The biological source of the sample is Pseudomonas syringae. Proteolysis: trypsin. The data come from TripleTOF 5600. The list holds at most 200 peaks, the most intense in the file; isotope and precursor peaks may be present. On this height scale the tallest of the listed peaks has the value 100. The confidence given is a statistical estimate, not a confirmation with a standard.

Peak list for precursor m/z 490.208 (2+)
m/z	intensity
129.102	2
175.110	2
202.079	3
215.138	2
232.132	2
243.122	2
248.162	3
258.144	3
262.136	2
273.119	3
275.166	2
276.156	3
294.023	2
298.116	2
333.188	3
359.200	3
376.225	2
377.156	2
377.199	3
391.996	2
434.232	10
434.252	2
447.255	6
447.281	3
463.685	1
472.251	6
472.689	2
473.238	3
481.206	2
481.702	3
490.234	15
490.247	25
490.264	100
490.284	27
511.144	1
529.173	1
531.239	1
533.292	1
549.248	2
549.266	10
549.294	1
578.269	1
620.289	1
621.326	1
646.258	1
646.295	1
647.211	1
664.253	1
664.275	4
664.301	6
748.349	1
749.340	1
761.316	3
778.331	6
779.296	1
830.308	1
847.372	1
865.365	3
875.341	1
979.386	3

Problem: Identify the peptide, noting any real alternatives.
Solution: GGSNDDTTGR [99%]

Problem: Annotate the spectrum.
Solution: [(333.188, "y3"), (434.232, "y4"), (549.266, "y5"), (664.301, "y6"), (778.331, "y7"), (865.365, "y8"), (202.079, "b3"), (761.316, "y7-17"), (298.116, "b4-18"), (481.206, "prec-18(2+)"), (481.702, "prec-17(2+)")]

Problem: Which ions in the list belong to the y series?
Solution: y3, y4, y5, y6, y7 and y8.